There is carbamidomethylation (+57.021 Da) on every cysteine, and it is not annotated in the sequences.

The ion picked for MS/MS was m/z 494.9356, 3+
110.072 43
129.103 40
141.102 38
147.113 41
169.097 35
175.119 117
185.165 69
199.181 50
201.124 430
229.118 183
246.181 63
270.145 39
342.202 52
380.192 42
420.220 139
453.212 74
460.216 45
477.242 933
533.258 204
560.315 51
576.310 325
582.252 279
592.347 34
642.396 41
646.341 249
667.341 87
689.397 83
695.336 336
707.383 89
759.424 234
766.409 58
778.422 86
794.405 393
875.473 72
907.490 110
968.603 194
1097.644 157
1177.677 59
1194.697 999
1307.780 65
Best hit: SDIHEIVLVGGSTR - 99%
Modified residues: none
Formula: C63H107N19O22
Theoretical neutral mass: 1481.7838 Da
Precursor error: +0.8 ppm
Bonds covered: 8 of 13
Protein: Glucose-regulated protein 78, putative (Tb11.02.5450, Q384Q5)
Protein's organism: Trypanosoma brucei
Observed mass: 1481.785 Da
Residues the ladder does not order: S1-H4, G11-T13
Fragment annotation:
175.12,y(1)
420.22,y(4)
477.24,y(5)
576.31,y(6)
689.40,y(7)
453.21,b(4)
582.25,b(5)
695.34,b(6)
794.41,b(7)
907.49,b(8)
460.22,y(5)-NH3
667.34,a(6)
766.41,a(7)
201.12,int. DI-CO
229.12,int. DI
342.20,int. EIV
380.19,int. IHE
110.07,imm H

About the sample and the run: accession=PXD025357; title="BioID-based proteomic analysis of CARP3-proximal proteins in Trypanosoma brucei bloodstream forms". Sample origin: Trypanosoma brucei. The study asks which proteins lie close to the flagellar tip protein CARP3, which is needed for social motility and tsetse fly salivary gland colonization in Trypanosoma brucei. Enzyme used for proteolysis: trypsin. The instrument used was Q Exactive. Fragment peaks have been charge-reduced to 1+ wherever their charge could be determined.